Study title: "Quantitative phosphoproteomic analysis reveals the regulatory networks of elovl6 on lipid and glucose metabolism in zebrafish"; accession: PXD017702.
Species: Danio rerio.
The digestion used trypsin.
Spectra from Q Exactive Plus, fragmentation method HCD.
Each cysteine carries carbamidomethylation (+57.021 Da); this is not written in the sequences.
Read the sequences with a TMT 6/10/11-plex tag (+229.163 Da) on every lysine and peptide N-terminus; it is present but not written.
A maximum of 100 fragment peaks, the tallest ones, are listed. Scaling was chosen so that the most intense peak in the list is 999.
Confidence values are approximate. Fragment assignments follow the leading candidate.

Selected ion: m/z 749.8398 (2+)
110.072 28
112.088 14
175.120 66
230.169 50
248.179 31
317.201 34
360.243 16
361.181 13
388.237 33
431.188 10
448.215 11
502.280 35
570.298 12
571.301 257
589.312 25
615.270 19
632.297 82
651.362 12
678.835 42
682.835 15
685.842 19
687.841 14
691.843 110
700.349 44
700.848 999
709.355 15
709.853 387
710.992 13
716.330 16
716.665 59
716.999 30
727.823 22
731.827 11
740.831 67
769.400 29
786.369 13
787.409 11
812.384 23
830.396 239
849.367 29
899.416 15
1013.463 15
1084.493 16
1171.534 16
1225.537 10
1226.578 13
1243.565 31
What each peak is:
y1 175.120
y3 361.181
y4 448.215
y6 632.297
y8 830.396
b1 317.201
b2 388.237
b3 502.280
y4-17 431.188
y6-17 615.270
y8-18 812.384
y9-98 899.416
y10-98 1013.463
y11-98 1084.493
b4-98 571.301
b6-98 769.400
b6-18 849.367
b11-98 1226.578
a2 360.243
prec-98^2+ 700.848
prec-18^2+ 740.831
immonium R-17 112.088
intact tag 230.169
Proposed peptides: {"SANS(ph)PTPSSGER": 0.98}
Mods: phosphorylation on S4 | Precursor mass error: -0.9 ppm | Explained intensity: 68% | Bond coverage: 8 of 11 | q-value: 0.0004 | Protein match: RNA binding motif protein 12 (rbm12, Q6XLI5) | Location: 402-413 | Measured neutral mass: 1497.665 Da | Order taken from the database: P5-T6, P7-S8, G10-E11